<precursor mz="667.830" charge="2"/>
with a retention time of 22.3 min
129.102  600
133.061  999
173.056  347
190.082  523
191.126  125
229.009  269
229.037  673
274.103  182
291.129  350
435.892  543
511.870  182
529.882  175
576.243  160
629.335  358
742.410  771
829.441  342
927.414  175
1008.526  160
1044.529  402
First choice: KATAEQISSQTGN
Reliability: secure
Alternatives: none
Mods: none; Calculated mass: 1333.6474 Da; Matched intensity: 53%; Bonds covered: 5 of 12; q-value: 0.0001; Order not shown by the fragments: K1-I7, S9-Q10
Explained peaks:
  133.06 y1
  742.41 b7
  190.08 y2
  1044.53 b10
  291.13 y3
  173.06 y2-NH3
  829.44 b8
  274.10 y3-NH3

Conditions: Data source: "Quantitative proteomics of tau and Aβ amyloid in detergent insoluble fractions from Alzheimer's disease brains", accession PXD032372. The sample was taken from Homo sapiens. Sample details: material: frontal cortex; clinical group: Alzheimer's disease. The digest was prepared with Lys-N. Instrument = Orbitrap Eclipse; fragmentation = HCD.